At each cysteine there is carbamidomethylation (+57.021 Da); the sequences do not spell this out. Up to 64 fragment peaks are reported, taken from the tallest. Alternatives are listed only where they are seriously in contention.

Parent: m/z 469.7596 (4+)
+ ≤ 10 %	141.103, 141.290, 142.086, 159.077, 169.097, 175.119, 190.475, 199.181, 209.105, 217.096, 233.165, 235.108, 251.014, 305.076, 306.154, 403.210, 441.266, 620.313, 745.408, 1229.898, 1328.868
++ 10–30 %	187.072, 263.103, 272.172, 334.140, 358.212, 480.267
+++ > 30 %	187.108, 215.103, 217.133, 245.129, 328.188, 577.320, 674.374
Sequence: DVLLPFLFDAAPPAHPR
Estimated probability: 99%
Modified residues: none
Elemental formula: C90H134N22O22
Mass error: +2.7 ppm
Matched intensity: 89%
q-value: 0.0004
Fragment assignments: {"175.119": "y1", "272.172": "y2", "480.267": "y4", "577.320": "y5", "674.374": "y6", "745.408": "y7", "215.103": "b2", "328.188": "b3", "441.266": "b4", "187.108": "a2", "141.103": "internal AP-CO", "159.077": "internal DA-CO", "169.097": "internal AP", "187.072": "internal DA", "209.105": "internal AH", "217.133": "internal PF-CO", "235.108": "internal FD-CO", "245.129": "internal PF", "263.103": "internal FD", "306.154": "internal PAH", "334.140": "internal FDA", "358.212": "internal LPF", "403.210": "internal PPAH"}

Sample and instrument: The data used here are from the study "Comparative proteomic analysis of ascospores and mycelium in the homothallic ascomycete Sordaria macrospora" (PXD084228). The sample was prepared from Sordaria macrospora. Mycelium (liquid SWG, 4 days) or ascospores (solid SWG, 9-12 days) ground in liquid nitrogen, lysed; 12% SDS-PAGE lanes cut into 6 slices, in-gel digestion, C18 STAGE tips; nanoLC C18 on Q Exactive HF, data-dependent top-10 HCD. The sample: genotype: wild type; medium: SWG medium. Proteins were cut into peptides with trypsin. Instrument used: Q Exactive HF. Fragmentation used: HCD.